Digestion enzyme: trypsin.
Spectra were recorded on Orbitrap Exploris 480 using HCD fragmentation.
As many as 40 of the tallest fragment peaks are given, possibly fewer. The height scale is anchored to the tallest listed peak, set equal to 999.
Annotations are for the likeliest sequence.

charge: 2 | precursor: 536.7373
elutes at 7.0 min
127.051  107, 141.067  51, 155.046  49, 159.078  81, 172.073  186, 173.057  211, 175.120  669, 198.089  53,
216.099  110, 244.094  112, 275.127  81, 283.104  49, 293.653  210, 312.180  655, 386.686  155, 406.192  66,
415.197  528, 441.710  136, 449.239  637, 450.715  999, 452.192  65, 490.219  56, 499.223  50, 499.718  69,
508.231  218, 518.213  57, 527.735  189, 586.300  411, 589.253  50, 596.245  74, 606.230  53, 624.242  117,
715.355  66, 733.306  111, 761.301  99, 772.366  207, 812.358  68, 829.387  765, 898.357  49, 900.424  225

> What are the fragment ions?
175.120 = y1 +R, 312.180 = y2 +H, 449.239 = y3 +H, 586.300 = y4 +H, 772.366 = y6 +GE, 386.686 = y6++, 829.387 = y7 +G, 415.197 = y7++, 900.424 = y8 +A, 450.715 = y8++, 508.231 = y9++ +N[Deamidated], 173.057 = b2 +GN[Deamidated], 244.094 = b3 +A, 624.242 = b7, 761.301 = b8 +H, 898.357 = b9 +H, 812.358 = y7-NH3, 406.192 = y7-H2O++, 441.710 = y8-H2O++, 499.223 = y9-H2O++, 499.718 = y9-NH3++, 155.046 = b2-H2O, 283.104 = b4-H2O, 606.230 = b7-H2O, 216.099 = a3, 596.245 = a7, 733.306 = a8, 527.735 = precursor-H2O++, 275.127 = internal-HH

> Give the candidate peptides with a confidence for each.
  GN[Deamidated]AGGEHHHR, 99%

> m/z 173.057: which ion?
m/z 173.057 is b2: the first 2 residues (GN), charge 1+.

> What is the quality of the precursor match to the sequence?
The theoretical value, m/z 536.7370, yields a relative error of +0.6 ppm.

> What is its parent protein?
Large ribosomal subunit protein uL15 (LOC113508582, A0A7E5X521), residues 33 to 42.

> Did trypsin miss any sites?
None.